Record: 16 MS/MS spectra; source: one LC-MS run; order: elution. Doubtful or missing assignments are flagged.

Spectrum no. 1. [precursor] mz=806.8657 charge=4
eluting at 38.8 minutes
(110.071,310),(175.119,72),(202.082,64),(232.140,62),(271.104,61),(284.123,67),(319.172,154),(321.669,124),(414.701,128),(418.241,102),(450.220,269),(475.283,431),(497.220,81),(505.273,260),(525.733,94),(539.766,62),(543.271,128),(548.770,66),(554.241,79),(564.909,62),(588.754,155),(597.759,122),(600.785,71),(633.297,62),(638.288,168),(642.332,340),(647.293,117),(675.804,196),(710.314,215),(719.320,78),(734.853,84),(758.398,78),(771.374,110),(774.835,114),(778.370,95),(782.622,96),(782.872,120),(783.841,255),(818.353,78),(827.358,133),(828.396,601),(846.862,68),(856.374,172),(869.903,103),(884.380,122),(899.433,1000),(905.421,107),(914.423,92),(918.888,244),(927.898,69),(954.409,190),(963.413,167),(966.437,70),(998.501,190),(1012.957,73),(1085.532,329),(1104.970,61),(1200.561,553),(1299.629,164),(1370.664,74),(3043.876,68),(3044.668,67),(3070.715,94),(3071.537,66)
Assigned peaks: 175.119 [y1] | 232.140 [y2] | 319.172 [y3] | 418.241 [y4] | 505.273 [y5] | 642.332 [y6] | 321.669 [y6++] | 771.374 [y7] | 828.396 [y8] | 414.701 [y8++] | 899.433 [y9] | 450.220 [y9++] | 998.501 [y10] | 1085.532 [y11] | 543.271 [y11++] | 1200.561 [y12] | 600.785 [y12++] | 1299.629 [y13] | 1370.664 [y14] | 966.437 [y21++] | 856.374 [b5] | 497.220 [b6++] | 525.733 [b7++] | 554.241 [b8++] | 597.759 [b9++] | 647.293 [b10++] | 675.804 [b11++] | 719.320 [b12++] | 783.841 [b13++] | 827.358 [b14++] | 884.380 [b16++] | 927.898 [b17++] | 963.413 [b18++] | 475.283 [b2-H3PO4] | 758.398 [b5-H3PO4] | 548.770 [b9-H3PO4++] | 588.754 [b9-H2O++] | 638.288 [b10-H2O++] | 710.314 [b12-H2O++] | 734.853 [b13-H3PO4++] | 774.835 [b13-H2O++] | 778.370 [b14-H3PO4++] | 818.353 [b14-H2O++] | 846.862 [b15-H2O++] | 918.888 [b17-H2O++] | 914.423 [b18-H3PO4++] | 954.409 [b18-H2O++] | 1104.970 [b21-H2O++] | 202.082 [int GGS] | 284.123 [int PAD] | 110.071 [imm H]
Assignment: (+304.21)-TS(+79.97)PADHGGSVGSESGGSAVDSVAGEHSVSGR 0.55 or (+304.21)-T(+79.97)SPADHGGSVGSESGGSAVDSVAGEHSVSGR 0.45
Measured neutral mass: 3223.434 Da

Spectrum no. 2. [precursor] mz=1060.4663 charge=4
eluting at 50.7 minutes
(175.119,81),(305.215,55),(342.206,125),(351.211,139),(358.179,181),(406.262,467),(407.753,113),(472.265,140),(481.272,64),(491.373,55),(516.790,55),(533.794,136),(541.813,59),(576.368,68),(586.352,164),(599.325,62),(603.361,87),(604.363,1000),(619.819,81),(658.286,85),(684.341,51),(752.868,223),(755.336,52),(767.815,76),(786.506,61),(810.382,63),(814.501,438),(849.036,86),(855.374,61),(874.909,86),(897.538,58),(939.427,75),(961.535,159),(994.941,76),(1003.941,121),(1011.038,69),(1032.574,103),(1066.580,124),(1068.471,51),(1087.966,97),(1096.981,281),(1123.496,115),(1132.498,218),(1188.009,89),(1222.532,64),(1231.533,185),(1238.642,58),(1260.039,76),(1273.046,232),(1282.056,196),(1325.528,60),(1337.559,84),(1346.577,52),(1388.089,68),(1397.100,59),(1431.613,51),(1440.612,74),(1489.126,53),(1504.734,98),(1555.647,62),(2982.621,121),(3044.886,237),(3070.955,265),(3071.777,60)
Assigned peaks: 175.119 [y1] | 1066.580 [y6] | 533.794 [y6++] | 1238.642 [y8] | 619.819 [y8++] | 684.341 [y9++] | 1504.734 [y10] | 752.868 [y10++] | 810.382 [y11++] | 874.909 [y12++] | 939.427 [y13++] | 1003.941 [y14++] | 1068.471 [y15++] | 1096.981 [y16++] | 1132.498 [y17++] | 755.336 [y17+++] | 406.262 [b1] | 604.363 [b3] | 814.501 [b5] | 961.535 [b6] | 1032.574 [b7] | 481.272 [y5-H2O++] | 994.941 [y14-H2O++] | 1087.966 [y16-H2O++] | 1123.496 [y17-H2O++] | 1188.009 [y18-H2O++] | 1231.533 [y19-H3PO4++] | 1282.056 [y20-H3PO4++] | 1346.577 [y21-H3PO4++] | 1397.100 [y22-H3PO4++] | 1440.612 [y23-H3PO4++] | 586.352 [b3-H2O] | 897.538 [b6-CH4SO] | 576.368 [a3] | 786.506 [a5] | 358.179 [int PLM(+15.99)] | 658.286 [int PLM(+15.99)AND] | 305.215 [intact tag]
Assignment: (+304.21)-TPTPLM(+15.99)ANDSTETS(+79.97)EAGEEEEDHEGDSENK(+304.21)ER 0.90 or (+304.21)-TPTPLM(+15.99)ANDSTET(+79.97)SEAGEEEEDHEGDSENK(+304.21)ER 0.05
Mods: a TMTpro tag on the N-terminus, oxidation on M6, phosphorylation on S14 and a TMTpro tag on K30
Elemental formula: C155[13C]14H267N42[15N]4O76PS
Measured neutral mass: 4237.836 Da

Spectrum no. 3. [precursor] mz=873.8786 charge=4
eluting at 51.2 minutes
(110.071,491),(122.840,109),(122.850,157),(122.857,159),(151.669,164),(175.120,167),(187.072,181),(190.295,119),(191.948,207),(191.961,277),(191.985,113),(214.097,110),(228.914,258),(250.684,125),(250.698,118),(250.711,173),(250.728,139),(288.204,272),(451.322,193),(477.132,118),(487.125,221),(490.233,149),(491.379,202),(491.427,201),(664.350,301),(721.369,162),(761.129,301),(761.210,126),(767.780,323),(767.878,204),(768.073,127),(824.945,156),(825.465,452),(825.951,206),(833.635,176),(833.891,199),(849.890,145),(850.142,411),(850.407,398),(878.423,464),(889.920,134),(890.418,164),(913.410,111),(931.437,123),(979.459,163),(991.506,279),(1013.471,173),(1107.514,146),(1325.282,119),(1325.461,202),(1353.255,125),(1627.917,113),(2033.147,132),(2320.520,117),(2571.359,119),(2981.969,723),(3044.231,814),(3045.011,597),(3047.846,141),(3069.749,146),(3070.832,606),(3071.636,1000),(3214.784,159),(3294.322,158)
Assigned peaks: 175.120 [y1] | 288.204 [y2] | 878.423 [y8] | 991.506 [y9] | 664.350 [b3] | 721.369 [b4] | 850.407 [b5] | 979.459 [b6] | 1107.514 [b7] | 889.920 [y16-H3PO4++] | 110.071 [imm H] | 890.418 [y16-H3PO4++ isotope]
Assignment: (+304.21)-ETEGEEQAQYM(+15.99)HVGS(+79.97)C(+57.02)QHLSSSAEELR 0.50 or (+304.21)-ETEGEEQAQY(+79.97)M(+15.99)HVGSC(+57.02)QHLSSSAEELR 0.40
Measured neutral mass: 3491.485 Da

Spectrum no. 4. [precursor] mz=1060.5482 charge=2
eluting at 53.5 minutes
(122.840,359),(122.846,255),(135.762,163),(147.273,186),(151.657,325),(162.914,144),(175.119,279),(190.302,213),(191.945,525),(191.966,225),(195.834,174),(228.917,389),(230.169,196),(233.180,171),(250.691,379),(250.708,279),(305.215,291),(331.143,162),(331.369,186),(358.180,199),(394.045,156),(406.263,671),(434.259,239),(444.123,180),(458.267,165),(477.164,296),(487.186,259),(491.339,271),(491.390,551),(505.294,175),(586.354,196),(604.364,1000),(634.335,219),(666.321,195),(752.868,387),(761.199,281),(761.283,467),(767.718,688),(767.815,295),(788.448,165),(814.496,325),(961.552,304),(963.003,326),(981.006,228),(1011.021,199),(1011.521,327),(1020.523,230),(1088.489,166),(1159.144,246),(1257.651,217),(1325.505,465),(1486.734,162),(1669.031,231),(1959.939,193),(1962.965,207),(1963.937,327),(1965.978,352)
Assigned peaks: 175.119 [y1] | 1257.651 [y11] | 1486.734 [y14] | 434.259 [b1] | 505.294 [b2] | 634.335 [b3] | 406.263 [a1] | 305.215 [intact tag]
Assignment: (+304.21)-EAEASAPVVQEESSINR 0.50
Measured neutral mass: 2119.082 Da

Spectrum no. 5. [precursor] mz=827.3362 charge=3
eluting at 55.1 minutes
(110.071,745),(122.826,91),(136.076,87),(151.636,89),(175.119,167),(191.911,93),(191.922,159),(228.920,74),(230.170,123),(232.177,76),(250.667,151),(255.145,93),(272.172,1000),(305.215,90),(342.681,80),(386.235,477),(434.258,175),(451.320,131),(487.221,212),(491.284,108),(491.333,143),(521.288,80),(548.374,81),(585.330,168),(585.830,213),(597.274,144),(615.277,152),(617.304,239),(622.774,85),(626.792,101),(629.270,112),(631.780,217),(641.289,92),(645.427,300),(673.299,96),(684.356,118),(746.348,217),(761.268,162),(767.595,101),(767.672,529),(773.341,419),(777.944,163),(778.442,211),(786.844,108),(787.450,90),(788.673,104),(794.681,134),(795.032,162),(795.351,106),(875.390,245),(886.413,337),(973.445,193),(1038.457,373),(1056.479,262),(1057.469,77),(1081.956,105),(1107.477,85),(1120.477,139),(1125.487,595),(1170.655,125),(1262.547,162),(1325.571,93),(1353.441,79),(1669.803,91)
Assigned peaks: 175.119 [y1] | 272.172 [y2] | 434.258 [b1] | 521.288 [b2] | 684.356 [b3] | 886.413 [b5] | 973.445 [b6] | 1120.477 [b7] | 629.270 [b8++] | 255.145 [y2-NH3] | 617.304 [y5-H3PO4] | 746.348 [y6-H3PO4] | 875.390 [y7-H3PO4] | 1038.457 [y8-H3PO4] | 1125.487 [y9-H3PO4] | 1262.547 [y10-H3PO4] | 631.780 [y10-H3PO4++] | 1056.479 [b7-CH4SO] | 794.681 [parent-H3PO4+++] | 110.071 [imm H] | 136.076 [imm Y] | 305.215 [intact tag]
Assignment: (+304.21)-ESYSDSM(+15.99)HSYEEFS(+79.97)EPR 0.99
Mods: a TMTpro tag on the N-terminus, oxidation on M7 and phosphorylation on S14
Elemental formula: C96[13C]7H148N23[15N]2O42PS
Measured neutral mass: 2478.987 Da

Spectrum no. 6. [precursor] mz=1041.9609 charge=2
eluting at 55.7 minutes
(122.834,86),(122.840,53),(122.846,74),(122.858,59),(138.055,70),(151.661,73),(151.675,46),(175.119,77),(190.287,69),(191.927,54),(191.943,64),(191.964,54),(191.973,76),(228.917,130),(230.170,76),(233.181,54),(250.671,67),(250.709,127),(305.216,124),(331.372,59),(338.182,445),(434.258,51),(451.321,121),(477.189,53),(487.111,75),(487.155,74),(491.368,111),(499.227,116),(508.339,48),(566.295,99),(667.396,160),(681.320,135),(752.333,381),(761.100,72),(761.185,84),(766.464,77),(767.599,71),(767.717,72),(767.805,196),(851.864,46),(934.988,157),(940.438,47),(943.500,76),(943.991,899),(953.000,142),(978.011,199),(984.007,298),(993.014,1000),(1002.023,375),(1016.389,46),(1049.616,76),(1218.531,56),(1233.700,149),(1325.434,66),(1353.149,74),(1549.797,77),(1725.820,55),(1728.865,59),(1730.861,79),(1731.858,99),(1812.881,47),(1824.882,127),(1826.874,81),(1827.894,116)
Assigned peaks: 175.119 [y1] | 338.182 [y2] | 566.295 [y4] | 681.320 [y5] | 434.258 [b1] | 305.216 [intact tag]
Assignment: (+304.21)-ES(+79.97)K(+304.21)SS(+79.97)DDIDYR 0.20 or (+304.21)-ES(+79.97)K(+304.21)S(+79.97)SDDIDYR 0.20 or (+304.21)-ESK(+304.21)S(+79.97)S(+79.97)DDIDYR 0.10
Measured neutral mass: 2081.907 Da

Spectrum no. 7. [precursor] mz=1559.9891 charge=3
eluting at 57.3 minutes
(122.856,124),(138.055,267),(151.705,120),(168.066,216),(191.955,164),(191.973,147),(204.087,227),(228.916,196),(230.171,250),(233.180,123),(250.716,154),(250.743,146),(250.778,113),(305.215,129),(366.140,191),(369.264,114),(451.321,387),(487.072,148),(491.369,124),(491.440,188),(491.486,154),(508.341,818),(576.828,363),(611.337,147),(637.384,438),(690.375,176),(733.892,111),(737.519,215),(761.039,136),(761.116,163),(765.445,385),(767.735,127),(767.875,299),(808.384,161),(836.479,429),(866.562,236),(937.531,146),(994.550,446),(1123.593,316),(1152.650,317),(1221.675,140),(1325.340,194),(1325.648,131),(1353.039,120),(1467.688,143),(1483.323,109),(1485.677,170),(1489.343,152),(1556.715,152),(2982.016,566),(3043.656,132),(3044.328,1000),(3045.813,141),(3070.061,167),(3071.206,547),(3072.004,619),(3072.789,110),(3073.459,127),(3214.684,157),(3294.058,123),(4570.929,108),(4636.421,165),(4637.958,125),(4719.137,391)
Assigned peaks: 451.321 [y1] | 508.341 [y2] | 637.384 [y3] | 765.445 [y4] | 836.479 [y5] | 937.531 [y6] | 994.550 [y7] | 1123.593 [y8] | 1325.648 [y10] | 1485.677 [y11] | 1556.715 [y12] | 737.519 [b1] | 369.264 [b1++] | 866.562 [b2] | 1152.650 [b6] | 576.828 [b6++] | 1467.688 [y11-H2O] | 1221.675 [b7-H3PO4] | 611.337 [b7-H3PO4++] | 690.375 [b9-H3PO4++] | 733.892 [b10-H3PO4++] | 305.215 [intact tag]
Assignment: (+304.21)-K(+304.21)EGGGDS(+79.97)SASS(+79.97)PTEEEQEQGEM(+15.99)SAC(+57.02)SDEGTAQEGK(+304.21) 0.45 or (+304.21)-K(+304.21)EGGGDS(+79.97)SASSPTEEEQEQGEM(+15.99)S(+79.97)AC(+57.02)SDEGTAQEGK(+304.21) 0.35 or (+304.21)-K(+304.21)EGGGDS(+79.97)SASSPT(+79.97)EEEQEQGEM(+15.99)SAC(+57.02)SDEGTAQEGK(+304.21) 0.10
Measured neutral mass: 4676.945 Da

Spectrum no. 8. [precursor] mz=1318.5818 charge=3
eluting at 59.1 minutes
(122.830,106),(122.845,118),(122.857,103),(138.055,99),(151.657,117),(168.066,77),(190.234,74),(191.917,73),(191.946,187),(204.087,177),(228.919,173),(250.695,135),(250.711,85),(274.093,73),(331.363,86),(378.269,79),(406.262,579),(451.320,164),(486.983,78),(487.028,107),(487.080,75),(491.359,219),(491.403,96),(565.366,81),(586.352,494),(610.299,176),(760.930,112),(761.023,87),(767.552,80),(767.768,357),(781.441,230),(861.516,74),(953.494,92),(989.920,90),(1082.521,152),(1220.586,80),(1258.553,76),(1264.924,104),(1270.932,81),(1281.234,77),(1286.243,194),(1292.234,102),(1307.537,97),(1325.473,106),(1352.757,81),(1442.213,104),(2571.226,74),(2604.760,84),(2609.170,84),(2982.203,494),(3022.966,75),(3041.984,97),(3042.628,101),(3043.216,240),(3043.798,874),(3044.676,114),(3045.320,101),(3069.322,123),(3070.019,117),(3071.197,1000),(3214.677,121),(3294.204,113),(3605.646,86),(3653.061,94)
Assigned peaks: 451.320 [y1] | 565.366 [y2] | 781.441 [y4] | 953.494 [y6] | 1082.521 [y7] | 610.299 [y8++] | 989.920 [y15++] | 406.262 [b1] | 3043.216 [y25-NH3] | 586.352 [b3-H3PO4] | 378.269 [a1]
Assignment: (+304.21)-TPT(+79.97)PLM(+15.99)ANDSTETSEAGEEEEDHEGDSENK(+304.21) 0.80
Measured neutral mass: 3952.724 Da

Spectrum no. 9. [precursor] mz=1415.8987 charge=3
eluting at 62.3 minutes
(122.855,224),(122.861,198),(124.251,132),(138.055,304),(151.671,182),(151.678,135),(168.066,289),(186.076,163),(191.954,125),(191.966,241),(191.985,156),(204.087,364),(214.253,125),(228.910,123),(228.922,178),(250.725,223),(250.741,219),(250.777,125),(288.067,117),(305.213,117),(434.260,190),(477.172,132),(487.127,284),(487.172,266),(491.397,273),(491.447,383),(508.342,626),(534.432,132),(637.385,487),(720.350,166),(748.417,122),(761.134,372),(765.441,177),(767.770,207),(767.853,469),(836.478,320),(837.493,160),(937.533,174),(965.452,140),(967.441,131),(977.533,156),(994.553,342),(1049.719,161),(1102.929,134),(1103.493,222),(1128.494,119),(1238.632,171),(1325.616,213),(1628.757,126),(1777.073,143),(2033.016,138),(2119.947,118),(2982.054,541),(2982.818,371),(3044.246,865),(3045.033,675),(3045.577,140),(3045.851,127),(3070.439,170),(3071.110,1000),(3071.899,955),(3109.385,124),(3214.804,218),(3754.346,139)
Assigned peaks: 508.342 [y2] | 637.385 [y3] | 765.441 [y4] | 836.478 [y5] | 937.533 [y6] | 994.553 [y7] | 1238.632 [y9] | 434.260 [b1] | 720.350 [b5] | 965.452 [b8] | 748.417 [y4-NH3] | 977.533 [y7-NH3] | 305.213 [intact tag]
Assignment: (+304.21)-EGGGDSSAS(+79.97)S(+79.97)PTEEEQEQGEM(+15.99)SAC(+57.02)SDEGTAQEGK(+304.21) 0.25 or (+304.21)-EGGGDSSASS(+79.97)PTEEEQEQGEM(+15.99)SAC(+57.02)S(+79.97)DEGTAQEGK(+304.21) 0.20 or (+304.21)-EGGGDSSASS(+79.97)PTEEEQEQGEM(+15.99)S(+79.97)AC(+57.02)SDEGTAQEGK(+304.21) 0.15 or (+304.21)-EGGGDSSASS(+79.97)PT(+79.97)EEEQEQGEM(+15.99)SAC(+57.02)SDEGTAQEGK(+304.21) 0.05
Measured neutral mass: 4244.674 Da

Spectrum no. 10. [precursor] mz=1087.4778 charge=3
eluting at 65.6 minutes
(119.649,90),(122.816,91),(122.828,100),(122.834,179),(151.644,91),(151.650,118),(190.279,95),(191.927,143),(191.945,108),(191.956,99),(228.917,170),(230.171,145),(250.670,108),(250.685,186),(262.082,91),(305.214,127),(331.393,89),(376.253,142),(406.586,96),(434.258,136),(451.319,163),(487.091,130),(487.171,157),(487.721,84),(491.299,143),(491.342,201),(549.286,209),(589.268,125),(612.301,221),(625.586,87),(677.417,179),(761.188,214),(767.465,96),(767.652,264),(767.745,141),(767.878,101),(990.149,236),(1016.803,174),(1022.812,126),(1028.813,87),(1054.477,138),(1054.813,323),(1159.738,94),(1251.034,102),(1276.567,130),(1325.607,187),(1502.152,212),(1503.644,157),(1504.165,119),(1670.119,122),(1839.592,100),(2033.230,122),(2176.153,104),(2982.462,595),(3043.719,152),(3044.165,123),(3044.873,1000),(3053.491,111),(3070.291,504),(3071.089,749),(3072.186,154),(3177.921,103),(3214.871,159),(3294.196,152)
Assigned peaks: no ion series assigned
Assignment: not identified
Measured neutral mass: 3259.412 Da

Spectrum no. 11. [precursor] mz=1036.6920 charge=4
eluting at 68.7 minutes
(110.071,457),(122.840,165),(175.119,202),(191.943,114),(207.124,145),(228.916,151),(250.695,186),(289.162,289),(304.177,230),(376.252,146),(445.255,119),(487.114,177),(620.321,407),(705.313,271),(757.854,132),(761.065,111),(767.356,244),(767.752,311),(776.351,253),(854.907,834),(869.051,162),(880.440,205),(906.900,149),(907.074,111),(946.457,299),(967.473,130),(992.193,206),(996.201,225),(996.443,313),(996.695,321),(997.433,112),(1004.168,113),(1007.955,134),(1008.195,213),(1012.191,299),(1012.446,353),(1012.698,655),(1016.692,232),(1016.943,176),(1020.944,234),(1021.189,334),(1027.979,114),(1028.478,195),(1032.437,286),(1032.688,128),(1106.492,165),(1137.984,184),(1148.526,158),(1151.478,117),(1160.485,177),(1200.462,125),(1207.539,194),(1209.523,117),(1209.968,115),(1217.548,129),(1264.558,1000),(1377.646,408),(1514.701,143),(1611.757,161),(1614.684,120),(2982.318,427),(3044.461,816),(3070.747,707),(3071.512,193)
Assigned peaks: 175.119 [y1] | 289.162 [y2] | 705.313 [y6] | 776.351 [y7] | 946.457 [y9] | 1106.492 [y10] | 1207.539 [y11] | 1264.558 [y12] | 1377.646 [y13] | 1514.701 [y14] | 757.854 [y14++] | 1611.757 [y15] | 854.907 [y16++] | 1027.979 [y20++] | 376.252 [b1] | 620.321 [b3] | 767.356 [b4] | 880.440 [b5] | 967.473 [b6] | 1160.485 [y22-NH3++] | 1148.526 [y23-H3PO4++] | 1012.191 [parent-H3PO4++++] | 1032.437 [parent-NH3++++] | 445.255 [int PPHL] | 110.071 [imm H] | 1012.446 [parent-H3PO4++++ isotope] | 1012.698 [parent-H3PO4++++ 2nd isotope] | 1028.478 [y20++ isotope] | 1032.688 [parent-NH3++++ isotope]
Assignment: (+304.21)-AEDM(+15.99)LSEDTDADHGS(+79.97)DTGTSPPHLGTC(+57.02)GLATGEENR 0.55 or (+304.21)-AEDM(+15.99)LSEDT(+79.97)DADHGSDTGTSPPHLGTC(+57.02)GLATGEENR 0.20 or (+304.21)-AEDM(+15.99)LSEDTDADHGSDTGTS(+79.97)PPHLGTC(+57.02)GLATGEENR 0.15
Measured neutral mass: 4142.739 Da

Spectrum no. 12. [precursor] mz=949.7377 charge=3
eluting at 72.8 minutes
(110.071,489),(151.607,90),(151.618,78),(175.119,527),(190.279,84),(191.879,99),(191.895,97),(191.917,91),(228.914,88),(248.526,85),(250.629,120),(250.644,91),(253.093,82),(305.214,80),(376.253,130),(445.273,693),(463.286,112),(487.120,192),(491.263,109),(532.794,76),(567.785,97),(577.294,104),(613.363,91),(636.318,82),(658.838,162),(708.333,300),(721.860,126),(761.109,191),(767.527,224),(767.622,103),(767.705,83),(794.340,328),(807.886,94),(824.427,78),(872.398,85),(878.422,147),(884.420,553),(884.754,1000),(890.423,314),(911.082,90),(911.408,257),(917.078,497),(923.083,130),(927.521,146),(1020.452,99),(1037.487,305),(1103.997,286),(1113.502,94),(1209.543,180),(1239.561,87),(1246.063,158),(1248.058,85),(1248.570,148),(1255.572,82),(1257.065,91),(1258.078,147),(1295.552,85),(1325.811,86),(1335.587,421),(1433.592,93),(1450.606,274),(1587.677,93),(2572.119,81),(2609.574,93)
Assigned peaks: 175.119 [y1] | 577.294 [y5] | 708.333 [y6] | 1037.487 [y9] | 1209.543 [y11] | 376.253 [b1] | 824.427 [b5] | 1335.587 [y13-H3PO4] | 1450.606 [y14-H3PO4] | 1587.677 [y15-H3PO4] | 794.340 [y15-H3PO4++] | 1103.997 [y22-H3PO4++] | 445.273 [b2-H3PO4] | 613.363 [b4-H3PO4] | 927.521 [b8-H3PO4] | 532.794 [b9-H3PO4++] | 658.838 [b11-H3PO4++] | 917.078 [parent-H3PO4+++] | 253.093 [int HD] | 110.071 [imm H] | 305.214 [intact tag]
Assignment: (+304.21)-AS(+79.97)PALGSGHHDGS(+79.97)GDSLEMSSLDR 0.99
Mods: a TMTpro tag on the N-terminus, phosphorylation on S2 and phosphorylation on S13
Elemental formula: C103[13C]7H178N32[15N]2O48P2S
Measured neutral mass: 2846.191 Da

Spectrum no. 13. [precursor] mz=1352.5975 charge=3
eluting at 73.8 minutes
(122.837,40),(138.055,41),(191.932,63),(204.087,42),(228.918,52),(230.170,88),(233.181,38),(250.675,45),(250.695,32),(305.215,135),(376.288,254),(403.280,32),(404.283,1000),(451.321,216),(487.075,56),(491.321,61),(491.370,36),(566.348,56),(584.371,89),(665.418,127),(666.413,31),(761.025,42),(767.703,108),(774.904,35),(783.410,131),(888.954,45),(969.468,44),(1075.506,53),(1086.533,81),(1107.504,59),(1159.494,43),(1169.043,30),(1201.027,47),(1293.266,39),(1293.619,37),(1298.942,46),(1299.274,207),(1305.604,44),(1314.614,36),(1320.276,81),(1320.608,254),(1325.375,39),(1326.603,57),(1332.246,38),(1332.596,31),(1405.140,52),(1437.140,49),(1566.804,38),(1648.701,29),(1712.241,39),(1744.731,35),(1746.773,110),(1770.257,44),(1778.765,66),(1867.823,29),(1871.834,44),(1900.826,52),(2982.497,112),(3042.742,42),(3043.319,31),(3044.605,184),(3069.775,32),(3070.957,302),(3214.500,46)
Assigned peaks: 451.321 [y1] | 566.348 [y2] | 665.418 [y3] | 783.410 [y11++] | 888.954 [y13++] | 404.283 [b1] | 774.904 [y11-NH3++] | 584.371 [b3-H3PO4] | 1086.533 [b7-H3PO4] | 376.288 [a1] | 305.215 [intact tag]
Assignment: (+304.21)-VPT(+79.97)EEEDGSSLEADM(+15.99)EC(+57.02)PNQRPTESSDVDK(+304.21) 0.80
Measured neutral mass: 4054.771 Da

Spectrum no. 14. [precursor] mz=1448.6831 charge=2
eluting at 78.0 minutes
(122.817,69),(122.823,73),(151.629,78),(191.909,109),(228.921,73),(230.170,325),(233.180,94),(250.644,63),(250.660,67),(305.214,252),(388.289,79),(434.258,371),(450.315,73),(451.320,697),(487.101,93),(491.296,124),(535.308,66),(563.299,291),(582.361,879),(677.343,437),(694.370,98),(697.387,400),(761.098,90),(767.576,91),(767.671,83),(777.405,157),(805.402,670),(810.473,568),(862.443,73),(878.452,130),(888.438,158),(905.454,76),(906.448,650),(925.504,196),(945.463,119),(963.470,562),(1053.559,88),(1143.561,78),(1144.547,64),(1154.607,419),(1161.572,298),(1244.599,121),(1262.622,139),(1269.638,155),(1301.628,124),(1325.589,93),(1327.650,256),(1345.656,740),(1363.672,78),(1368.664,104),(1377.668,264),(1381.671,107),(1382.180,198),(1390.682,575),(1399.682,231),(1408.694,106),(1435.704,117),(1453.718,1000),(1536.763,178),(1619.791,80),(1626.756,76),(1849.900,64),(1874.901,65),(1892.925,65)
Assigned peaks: 451.320 [y1] | 582.361 [y2] | 697.387 [y3] | 810.473 [y4] | 925.504 [y5] | 1053.559 [y6] | 1154.607 [y7] | 1269.638 [y8] | 1453.718 [y10] | 434.258 [b1] | 563.299 [b2] | 677.343 [b3] | 805.402 [b4] | 906.448 [b5] | 963.470 [b6] | 1161.572 [b8] | 1262.622 [b9] | 1435.704 [y10-H2O] | 1536.763 [y11-H3PO4] | 1892.925 [y15-H3PO4] | 888.438 [b5-H2O] | 945.463 [b6-H2O] | 1143.561 [b8-H2O] | 1144.547 [b8-NH3] | 1244.599 [b9-H2O] | 1345.656 [b10-H3PO4] | 535.308 [a2] | 777.405 [a4] | 878.452 [a5] | 1399.682 [parent-H3PO4++] | 305.214 [intact tag]
Assignment: (+304.21)-EENQTGPTTT(+79.97)PSDTQDLDMK(+304.21) 0.85 or (+304.21)-EENQTGPTTTPS(+79.97)DTQDLDMK(+304.21) 0.10
Mods: a TMTpro tag on the N-terminus, phosphorylation on T10 and a TMTpro tag on K20
Elemental formula: C104[13C]14H193N26[15N]4O49PS
Measured neutral mass: 2895.352 Da

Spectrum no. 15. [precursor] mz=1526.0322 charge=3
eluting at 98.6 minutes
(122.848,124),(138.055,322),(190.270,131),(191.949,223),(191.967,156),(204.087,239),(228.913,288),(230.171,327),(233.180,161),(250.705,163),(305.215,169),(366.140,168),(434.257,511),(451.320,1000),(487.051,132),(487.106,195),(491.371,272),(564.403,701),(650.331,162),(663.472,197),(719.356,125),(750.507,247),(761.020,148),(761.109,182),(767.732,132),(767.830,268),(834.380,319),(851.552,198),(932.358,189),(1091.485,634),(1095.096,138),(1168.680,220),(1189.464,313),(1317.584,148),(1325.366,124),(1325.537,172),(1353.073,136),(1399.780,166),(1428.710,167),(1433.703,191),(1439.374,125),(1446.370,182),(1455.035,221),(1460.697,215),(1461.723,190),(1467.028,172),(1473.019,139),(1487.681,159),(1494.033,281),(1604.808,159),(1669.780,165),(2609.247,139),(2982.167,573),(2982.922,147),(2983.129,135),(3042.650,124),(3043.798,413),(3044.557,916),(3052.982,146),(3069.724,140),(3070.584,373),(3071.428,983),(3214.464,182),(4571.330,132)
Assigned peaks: 451.320 [y1] | 564.403 [y2] | 663.472 [y3] | 750.507 [y4] | 851.552 [y5] | 1168.680 [y8] | 1095.096 [y14++] | 434.257 [b1] | 650.331 [b3] | 932.358 [b5] | 1189.464 [b7] | 719.356 [b4-H3PO4] | 834.380 [b5-H3PO4] | 1091.485 [b7-H3PO4] | 1317.584 [b9-H3PO4] | 305.215 [intact tag]
Assignment: (+304.21)-ESES(+79.97)DQEPEEEIGM(+15.99)TS(+79.97)EK(+304.21)NDETESTETSVLK(+304.21) 0.50 or (+304.21)-ESES(+79.97)DQEPEEEIGM(+15.99)T(+79.97)SEK(+304.21)NDETESTETSVLK(+304.21) 0.30 or (+304.21)-ESES(+79.97)DQEPEEEIGM(+15.99)TSEK(+304.21)NDET(+79.97)ESTETSVLK(+304.21) 0.05
Measured neutral mass: 4575.075 Da

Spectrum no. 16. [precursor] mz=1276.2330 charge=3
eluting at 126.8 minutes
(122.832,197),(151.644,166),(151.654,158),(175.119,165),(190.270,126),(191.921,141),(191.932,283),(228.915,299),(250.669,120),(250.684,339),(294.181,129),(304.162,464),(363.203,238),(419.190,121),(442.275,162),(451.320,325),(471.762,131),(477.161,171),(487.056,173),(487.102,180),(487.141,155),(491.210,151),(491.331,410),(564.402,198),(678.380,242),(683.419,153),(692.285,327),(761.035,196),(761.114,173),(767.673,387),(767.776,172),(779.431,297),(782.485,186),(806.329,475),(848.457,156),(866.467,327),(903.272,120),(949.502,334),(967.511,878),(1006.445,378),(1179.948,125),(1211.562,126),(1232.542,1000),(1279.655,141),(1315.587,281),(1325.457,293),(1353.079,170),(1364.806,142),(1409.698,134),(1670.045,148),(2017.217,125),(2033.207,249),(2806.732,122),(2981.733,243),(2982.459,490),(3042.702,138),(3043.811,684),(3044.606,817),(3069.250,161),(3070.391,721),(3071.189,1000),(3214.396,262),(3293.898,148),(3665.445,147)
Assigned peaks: 175.119 [y1] | 304.162 [y2] | 419.190 [y3] | 692.285 [y6] | 806.329 [y7] | 1006.445 [y9] | 1232.542 [y11] | 678.380 [b3] | 779.431 [b4] | 866.467 [b5] | 967.511 [b6] | 1279.655 [b9] | 1315.587 [y12-H3PO4] | 848.457 [b5-H2O] | 949.502 [b6-H2O]
Assignment: (+304.21)-MELTSTPSQESAGGDLQS(+79.97)PLT(+79.97)PESINGTDDER 0.50 or (+304.21)-MELTSTPSQES(+79.97)AGGDLQSPLT(+79.97)PESINGTDDER 0.30 or (+304.21)-MELTSTPSQES(+79.97)AGGDLQS(+79.97)PLTPESINGTDDER 0.05
Measured neutral mass: 3825.677 Da

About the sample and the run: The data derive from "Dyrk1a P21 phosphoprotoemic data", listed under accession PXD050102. Organism of origin: Mus musculus. The study characterises knock-in mice carrying a human autism-linked Dyrk1a frameshift mutation (I48K) and tests whether early chronic lithium treatment rescues their phenotypes. Whole-brain phospho-proteomes were compared between wild-type and mutant mice, vehicle- or lithium-treated, at postnatal day 21. Only two fraction runs are deposited, so each run likely holds several conditions. Conditions of this sample: material: whole brain; time: postnatal day 21; extract: phosphopeptide immunoaffinity enrichment. Cleaved with trypsin. Fragmentation was carried out by HCD, with Orbitrap Fusion as the instrument.